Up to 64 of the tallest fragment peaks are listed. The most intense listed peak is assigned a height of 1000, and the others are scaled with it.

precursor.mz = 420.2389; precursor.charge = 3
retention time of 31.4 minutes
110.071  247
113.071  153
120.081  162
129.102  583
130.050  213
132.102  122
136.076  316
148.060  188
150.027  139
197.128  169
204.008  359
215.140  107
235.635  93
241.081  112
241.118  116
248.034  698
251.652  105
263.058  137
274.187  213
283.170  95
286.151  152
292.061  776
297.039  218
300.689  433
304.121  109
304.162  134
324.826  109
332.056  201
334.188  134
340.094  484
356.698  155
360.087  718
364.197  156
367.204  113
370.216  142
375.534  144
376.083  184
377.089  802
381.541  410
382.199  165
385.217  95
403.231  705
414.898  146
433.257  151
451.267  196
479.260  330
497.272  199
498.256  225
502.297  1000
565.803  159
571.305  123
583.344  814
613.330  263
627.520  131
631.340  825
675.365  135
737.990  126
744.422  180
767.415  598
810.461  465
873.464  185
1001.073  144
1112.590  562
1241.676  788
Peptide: KEKEIEVERV
ID confidence: 0.99
Calculated mass: 1257.6929 Da | Error: +1.6 ppm | Bond coverage: 7 of 9 | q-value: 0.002 | Protein: Guanylate-binding protein 1 (GBP1, P32455) | Taxon: Homo sapiens | Measured neutral mass: 1257.695 Da | Order not fixed by the main ion series: E2-K3, R9-V10
What each peak is:
y4 502.297
y5 631.340
y3 403.231
y9-H2O 1112.590
y5-H2O 613.330
b4-NH3 498.256
y2 274.187
b4-H2O 497.272
y7 873.464
y6 744.422
y9²⁺ 565.803
y6-NH3²⁺ 364.197
b2-NH3 241.118
y4²⁺ 251.652
y3-H2O 385.217

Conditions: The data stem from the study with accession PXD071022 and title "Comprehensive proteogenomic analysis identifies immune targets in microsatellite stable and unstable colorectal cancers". Taxon: Homo sapiens. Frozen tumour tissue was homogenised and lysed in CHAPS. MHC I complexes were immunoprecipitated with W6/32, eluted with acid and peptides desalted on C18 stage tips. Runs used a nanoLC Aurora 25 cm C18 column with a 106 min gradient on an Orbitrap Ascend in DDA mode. Sample details: material: primary tumor tissue (large intestine); clinical group: colorectal adenocarcinoma; extract: HLA class I peptides (W6/32 immunoprecipitation). Keep in mind that nobody digested this sample with a protease before measuring it. The spectra were recorded on Orbitrap Ascend.